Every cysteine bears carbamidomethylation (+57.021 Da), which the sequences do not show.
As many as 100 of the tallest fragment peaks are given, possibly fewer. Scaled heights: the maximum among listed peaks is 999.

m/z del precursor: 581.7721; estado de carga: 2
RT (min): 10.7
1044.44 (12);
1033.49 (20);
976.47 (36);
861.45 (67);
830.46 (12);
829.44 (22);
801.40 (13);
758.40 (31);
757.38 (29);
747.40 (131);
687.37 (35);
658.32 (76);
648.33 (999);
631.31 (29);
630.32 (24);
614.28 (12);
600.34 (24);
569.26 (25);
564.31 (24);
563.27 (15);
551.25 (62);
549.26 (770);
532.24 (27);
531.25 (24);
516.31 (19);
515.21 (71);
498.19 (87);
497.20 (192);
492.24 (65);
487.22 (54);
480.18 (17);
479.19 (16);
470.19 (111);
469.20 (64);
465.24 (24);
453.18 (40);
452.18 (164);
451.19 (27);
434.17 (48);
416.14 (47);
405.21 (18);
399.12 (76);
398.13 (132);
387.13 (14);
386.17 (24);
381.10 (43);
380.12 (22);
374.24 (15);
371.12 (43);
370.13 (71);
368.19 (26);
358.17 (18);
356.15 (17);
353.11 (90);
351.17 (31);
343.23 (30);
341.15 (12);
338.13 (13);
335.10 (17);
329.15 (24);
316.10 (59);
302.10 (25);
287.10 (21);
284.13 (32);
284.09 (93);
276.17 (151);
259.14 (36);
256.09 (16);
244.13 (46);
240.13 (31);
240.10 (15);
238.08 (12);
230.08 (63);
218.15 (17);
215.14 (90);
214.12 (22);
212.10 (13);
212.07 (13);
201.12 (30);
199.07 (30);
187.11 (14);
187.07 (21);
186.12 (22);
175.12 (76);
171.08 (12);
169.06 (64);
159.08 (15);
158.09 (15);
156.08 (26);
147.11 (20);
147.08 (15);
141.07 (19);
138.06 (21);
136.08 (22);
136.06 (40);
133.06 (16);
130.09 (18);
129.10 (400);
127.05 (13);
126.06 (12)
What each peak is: 175.12 [y1 +R], 276.17 [y2 +T], 405.21 [y3 +E], 492.24 [y4 +S], 549.26 [y5 +G], 648.33 [y6 +V], 747.40 [y7 +V], 861.45 [y8 +N], 976.47 [y9 +D], 1033.49 [y10 +G], 187.07 [b2 +EG], 302.10 [b3 +D], 416.14 [b4 +N], 515.21 [b5 +V], 614.28 [b6 +V], 158.09 [y1-NH3], 259.14 [y2-NH3], 531.25 [y5-H2O], 532.24 [y5-NH3], 630.32 [y6-H2O], 631.31 [y6-NH3], 169.06 [b2-H2O], 284.09 [b3-H2O], 398.13 [b4-H2O], 399.12 [b4-NH3], 497.20 [b5-H2O], 159.08 [a2], 487.22 [a5], 186.12 [int. NV-CO], 214.12 [int. NV], 230.08 [int. DN], 244.13 [int. VGS], 287.10 [int. GDN], 329.15 [int. DNV], 386.17 [int. GDNV]
Putative peptide: EGDNVVGSETR [0.99]
Mass error: +3.0 ppm; Intensity explained: 59%; Observed mass: 1161.530 Da; Stretches of unproven order: none
Another precursor seems to contribute: EGM[Oxidation]AASPEGVAK, 2+, precursor 581.78. Ions: 147.11 [y1], 218.15 [y2], 374.24 [y4], 687.37 [y7], 758.40 [y8], 829.44 [y9]

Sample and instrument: Proteins were cut into peptides with trypsin. Tandem mass spectra were obtained on Orbitrap Exploris 240 by means of HCD fragmentation.